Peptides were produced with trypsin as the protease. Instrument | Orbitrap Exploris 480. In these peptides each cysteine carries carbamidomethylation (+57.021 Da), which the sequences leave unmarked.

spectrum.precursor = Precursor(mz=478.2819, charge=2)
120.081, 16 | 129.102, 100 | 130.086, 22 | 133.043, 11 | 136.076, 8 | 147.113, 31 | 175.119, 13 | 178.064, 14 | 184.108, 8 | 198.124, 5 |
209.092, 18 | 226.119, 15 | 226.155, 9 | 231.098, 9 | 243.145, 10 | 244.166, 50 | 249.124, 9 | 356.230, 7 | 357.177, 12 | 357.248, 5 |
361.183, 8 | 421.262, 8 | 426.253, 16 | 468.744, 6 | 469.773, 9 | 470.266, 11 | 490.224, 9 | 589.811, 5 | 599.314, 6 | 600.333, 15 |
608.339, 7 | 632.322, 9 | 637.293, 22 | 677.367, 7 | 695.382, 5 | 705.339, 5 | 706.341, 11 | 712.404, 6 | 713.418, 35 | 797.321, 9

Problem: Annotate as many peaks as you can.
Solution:
* 129.102 = y1-H2O+
* 130.086 = y1-NH3+
* 147.113 = y1+
* 226.119 = b2-NH3+
* 226.155 = y2-H2O+
* 243.145 = b2+
* 244.166 = y2+
* 356.230 = b3+
* 357.177 = int INE
* 357.248 = y3+
* 421.262 = y7++
* 469.773 = precursor-NH3++
* 470.266 = b4+
* 599.314 = b5+
* 600.333 = y5+
* 695.382 = b6-NH3+
* 712.404 = b6+
* 713.418 = y6+

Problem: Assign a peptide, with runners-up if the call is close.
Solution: NKINELPK
Estimated confidence: confident, 99%

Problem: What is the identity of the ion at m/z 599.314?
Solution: Identity of m/z 599.314: b5+ - the first 5 residues (NKINE), charge 1+.